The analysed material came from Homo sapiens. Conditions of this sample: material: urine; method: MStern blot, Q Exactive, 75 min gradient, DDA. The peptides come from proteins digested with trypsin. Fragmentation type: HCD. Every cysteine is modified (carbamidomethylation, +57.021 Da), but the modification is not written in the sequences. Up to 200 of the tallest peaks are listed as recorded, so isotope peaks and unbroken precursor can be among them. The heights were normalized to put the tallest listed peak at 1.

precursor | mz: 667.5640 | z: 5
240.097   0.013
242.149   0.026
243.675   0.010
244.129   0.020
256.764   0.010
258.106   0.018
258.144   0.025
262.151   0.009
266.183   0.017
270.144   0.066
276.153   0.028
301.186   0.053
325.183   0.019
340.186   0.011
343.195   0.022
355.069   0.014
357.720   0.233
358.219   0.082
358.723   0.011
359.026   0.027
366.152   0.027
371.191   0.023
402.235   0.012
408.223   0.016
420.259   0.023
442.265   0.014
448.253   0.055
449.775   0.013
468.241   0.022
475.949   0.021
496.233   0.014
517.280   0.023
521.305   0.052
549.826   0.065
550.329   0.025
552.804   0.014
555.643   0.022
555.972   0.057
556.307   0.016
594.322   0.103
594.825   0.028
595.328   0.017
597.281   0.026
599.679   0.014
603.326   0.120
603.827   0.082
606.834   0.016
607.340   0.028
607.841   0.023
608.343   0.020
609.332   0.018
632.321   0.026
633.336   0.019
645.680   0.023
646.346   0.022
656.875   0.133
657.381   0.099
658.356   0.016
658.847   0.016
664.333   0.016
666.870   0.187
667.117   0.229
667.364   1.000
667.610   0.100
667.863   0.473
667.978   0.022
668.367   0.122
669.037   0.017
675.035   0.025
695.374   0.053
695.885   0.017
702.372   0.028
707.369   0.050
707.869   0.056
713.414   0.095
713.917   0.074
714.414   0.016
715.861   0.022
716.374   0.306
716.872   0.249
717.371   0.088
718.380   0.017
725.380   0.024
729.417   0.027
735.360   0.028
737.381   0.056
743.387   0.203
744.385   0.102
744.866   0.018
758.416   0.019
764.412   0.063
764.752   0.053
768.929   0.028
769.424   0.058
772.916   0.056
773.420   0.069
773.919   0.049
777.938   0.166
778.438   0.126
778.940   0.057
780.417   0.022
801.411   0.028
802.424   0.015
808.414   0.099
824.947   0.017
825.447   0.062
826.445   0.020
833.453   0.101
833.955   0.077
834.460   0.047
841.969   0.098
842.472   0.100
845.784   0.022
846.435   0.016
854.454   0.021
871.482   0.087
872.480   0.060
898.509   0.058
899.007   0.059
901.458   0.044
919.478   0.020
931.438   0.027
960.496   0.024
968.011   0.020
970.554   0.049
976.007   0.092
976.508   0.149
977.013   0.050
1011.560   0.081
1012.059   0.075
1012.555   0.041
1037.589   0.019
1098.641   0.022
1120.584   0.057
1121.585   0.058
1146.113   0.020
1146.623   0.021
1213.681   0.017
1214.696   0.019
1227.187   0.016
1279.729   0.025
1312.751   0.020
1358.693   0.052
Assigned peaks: y2 +EK (276.153), y5 +QLE (646.346), y6 +P (743.387), y7 +K (871.482), y8 +V (970.554), y9 +K (1098.641), y9++ (549.826), y10 +D (1213.681), y10++ (607.340), y11 +V (1312.751), y11++ (656.875), y12++ +I (713.414), y12+++ (475.949), y13++ +E (777.938), y14++ +Q (841.969), y15++ +I (898.509), y17++ +PE (1011.560), y20++ +PAT (1146.113), y20+++ (764.412), y2-H2O (258.144), y6-H2O (725.380), y7-NH3 (854.454), y13-H2O++ (768.929), y13-NH3++ (769.424), y14-NH3++ (833.453), int. PAT (270.144), int. PEI (340.186), int. VDK (343.195), int. EIQ (371.191), int. VDKV (442.265), int. PEIQ (468.241), y9++ isotope (550.329), y10++ isotope (607.841), y10++ 2nd isotope (608.343), y11++ isotope (657.381), y12++ isotope (713.917), y12++ 2nd isotope (714.414), y6 isotope (744.385), y20+++ isotope (764.752), y13++ isotope (778.438), y13++ 2nd isotope (778.940), y14-NH3++ isotope (833.955), y14-NH3++ 2nd isotope (834.460), y14++ isotope (842.472), y7 isotope (872.480), y15++ isotope (899.007), y17++ isotope (1012.059), y17++ 2nd isotope (1012.555), y20++ isotope (1146.623)
What it could be:
1. [Carbamyl]-M[Oxidation]IPGGLSEAKPATPEIQEIVDKVKPQLEEK (0.90)
Elemental formula: C146H245N37O49S; Mass error: +8.9 ppm